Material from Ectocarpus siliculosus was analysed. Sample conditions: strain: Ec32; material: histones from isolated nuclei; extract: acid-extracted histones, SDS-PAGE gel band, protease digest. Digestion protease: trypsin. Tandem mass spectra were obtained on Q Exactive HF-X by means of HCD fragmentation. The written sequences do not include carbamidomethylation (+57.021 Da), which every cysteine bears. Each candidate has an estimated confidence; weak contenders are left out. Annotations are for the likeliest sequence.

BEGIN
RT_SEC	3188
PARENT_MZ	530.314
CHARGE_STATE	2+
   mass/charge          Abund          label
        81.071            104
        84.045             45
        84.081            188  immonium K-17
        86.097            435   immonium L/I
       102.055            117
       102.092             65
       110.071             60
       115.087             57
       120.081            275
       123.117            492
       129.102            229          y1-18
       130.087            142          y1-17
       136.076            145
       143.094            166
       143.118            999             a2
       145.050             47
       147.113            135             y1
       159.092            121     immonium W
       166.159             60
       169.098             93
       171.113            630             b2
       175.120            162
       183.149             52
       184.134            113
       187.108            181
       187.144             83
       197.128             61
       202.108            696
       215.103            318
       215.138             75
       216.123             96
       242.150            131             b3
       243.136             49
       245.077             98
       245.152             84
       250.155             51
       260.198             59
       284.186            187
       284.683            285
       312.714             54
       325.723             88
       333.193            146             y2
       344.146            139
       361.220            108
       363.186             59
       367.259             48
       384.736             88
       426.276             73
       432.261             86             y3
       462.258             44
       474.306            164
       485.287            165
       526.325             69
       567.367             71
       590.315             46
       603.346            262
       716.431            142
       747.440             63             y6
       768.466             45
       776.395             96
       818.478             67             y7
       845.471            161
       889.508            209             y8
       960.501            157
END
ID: AVAATTIVWK
How sure: confident
Modified residues: none | Formula: C50H82N12O13 | Matched intensity: 36% | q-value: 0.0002 | Protein: Similar to Uncharacterized protein conserved in bacteria with a cystatin-like fold (Esi_0027_0131, D7FUF8) | Location: 290-299 | Species: Ectocarpus siliculosus